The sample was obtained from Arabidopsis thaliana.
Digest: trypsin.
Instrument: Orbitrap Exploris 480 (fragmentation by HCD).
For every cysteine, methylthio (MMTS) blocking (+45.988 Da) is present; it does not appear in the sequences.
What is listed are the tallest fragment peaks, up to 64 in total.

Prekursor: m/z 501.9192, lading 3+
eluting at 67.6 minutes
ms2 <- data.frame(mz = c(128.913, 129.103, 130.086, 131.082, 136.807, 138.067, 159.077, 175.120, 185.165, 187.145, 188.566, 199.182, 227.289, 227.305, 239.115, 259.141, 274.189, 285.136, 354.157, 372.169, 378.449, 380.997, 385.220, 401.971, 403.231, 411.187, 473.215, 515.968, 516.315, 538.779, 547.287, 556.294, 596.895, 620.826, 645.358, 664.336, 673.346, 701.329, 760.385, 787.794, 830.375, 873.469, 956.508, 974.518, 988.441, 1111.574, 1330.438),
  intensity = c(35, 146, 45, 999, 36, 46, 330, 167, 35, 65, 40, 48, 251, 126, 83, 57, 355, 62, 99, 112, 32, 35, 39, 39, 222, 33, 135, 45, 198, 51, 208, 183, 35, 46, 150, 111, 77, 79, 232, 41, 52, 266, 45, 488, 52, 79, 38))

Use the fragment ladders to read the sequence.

Precursor record: m/z 501.9192 | charge 3+ | neutral mass 1502.736 Da.

Stepping through the y ions from the C-terminus, beginning from water plus a proton (19.018):
y1 175.120: +156.102 = R
y2 274.189: +99.069 = V
y3 403.231: +129.042 = E
y4 516.315: +113.084 = L/I
y5 645.358: +129.043 = E
y6 760.385: +115.027 = D
y7 873.469: +113.084 = L/I
y8 974.518: +101.049 = T
y9 1111.574: +137.056 = H
Remaining mass between the last y ion and MH+: 392.17 = a gap of unknown composition

Reading the b ions from the N-terminus, with a proton (1.007) as the start:
b2 159.077: +158.070 = a gap that could be A + S, or G + T
b? 988.441: +829.364 = a gap of unknown composition

Given the precursor mass, the b ion at 159.077 and the y ion at 1111.574 break bonds that are 234.10 apart: a gap that could be A + Y, or F + S, or H + P

The steps fix {158.070}{234.10}HTLDELEVR, where a mass stands for residues that they leave open. L is written for L/I.

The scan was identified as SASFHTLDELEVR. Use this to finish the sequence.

158.070 Da is SA, whose residues add up to 158.069.
234.10 Da is SF, whose residues add up to 234.100.
Total: 1502.737 Da calculated, 1502.736 Da from the precursor.

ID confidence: very high, 99%
Matched peaks: 175.120 is y1; 274.189 is y2; 403.231 is y3; 516.315 is y4; 645.358 is y5; 760.385 is y6; 873.469 is y7; 974.518 is y8; 1111.574 is y9; 556.294 is y9++; 673.346 is y11++; 159.077 is b2; 988.441 is b9; 385.220 is y3-H2O; 956.508 is y8-H2O; 547.287 is y9-H2O++; 620.826 is y10-H2O++; 664.336 is y11-H2O++; 131.082 is a2; 239.115 is int HT; 285.136 is int FH; 354.157 is int SFH-H2O; 372.169 is int SFH; 473.215 is int SFHT